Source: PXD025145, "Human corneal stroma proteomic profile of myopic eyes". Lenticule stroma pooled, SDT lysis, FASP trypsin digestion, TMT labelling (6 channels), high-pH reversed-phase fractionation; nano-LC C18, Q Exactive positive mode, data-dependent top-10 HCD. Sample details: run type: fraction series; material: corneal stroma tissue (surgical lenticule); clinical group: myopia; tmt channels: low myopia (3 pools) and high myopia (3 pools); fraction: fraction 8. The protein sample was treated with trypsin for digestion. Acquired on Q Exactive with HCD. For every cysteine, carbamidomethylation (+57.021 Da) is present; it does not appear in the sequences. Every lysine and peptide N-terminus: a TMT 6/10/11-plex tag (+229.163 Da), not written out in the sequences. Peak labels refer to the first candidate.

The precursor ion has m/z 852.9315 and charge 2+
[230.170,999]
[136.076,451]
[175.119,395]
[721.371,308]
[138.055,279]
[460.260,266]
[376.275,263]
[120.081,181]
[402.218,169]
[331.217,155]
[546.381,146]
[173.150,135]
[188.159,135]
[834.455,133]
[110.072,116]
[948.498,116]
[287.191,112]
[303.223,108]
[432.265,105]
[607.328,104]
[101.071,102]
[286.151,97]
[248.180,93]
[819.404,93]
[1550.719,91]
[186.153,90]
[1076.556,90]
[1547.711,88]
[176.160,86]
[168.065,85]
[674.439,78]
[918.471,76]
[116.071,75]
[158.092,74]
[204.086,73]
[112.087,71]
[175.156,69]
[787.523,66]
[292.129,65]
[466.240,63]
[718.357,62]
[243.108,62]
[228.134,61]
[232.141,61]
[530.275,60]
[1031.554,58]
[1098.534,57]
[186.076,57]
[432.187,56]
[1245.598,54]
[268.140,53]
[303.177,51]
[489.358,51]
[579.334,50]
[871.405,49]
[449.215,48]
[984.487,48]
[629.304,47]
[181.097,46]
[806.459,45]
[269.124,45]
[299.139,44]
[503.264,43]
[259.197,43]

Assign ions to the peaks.
tag ion at 230.170, immonium Y at 136.076, y1+ at 175.119, b4+ at 721.371, b2+ at 460.260, immonium F at 120.081, b1+ at 331.217, b5+ at 834.455, b6+ at 948.498, a1+ at 303.223, a2+ at 432.265, b3+ at 607.328, immonium Q at 101.071, y2-NH3+ at 286.151, b7+ at 1076.556, y1-NH3+ at 158.092, immonium R-NH3 at 112.087, internal QY at 292.129, y3+ at 466.240, internal NQ at 243.108, internal NL at 228.134, y8+ at 1098.534, y9+ at 1245.598, y2+ at 303.177, a3+ at 579.334, y6+ at 871.405, y3-NH3+ at 449.215, y7+ at 984.487, y4+ at 629.304, a5+ at 806.459

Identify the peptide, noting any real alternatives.
TEFNLNQYYQR
ID confidence: very high, 99%

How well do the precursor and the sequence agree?
By calculation the m/z is 852.9308, which means an error of +0.8 ppm.

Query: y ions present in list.
y1, y2, y3, y4, y6, y7, y8 and y9.

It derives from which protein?
Collagen alpha-1(XII) chain (COL12A1, Q99715), residues 190 to 200.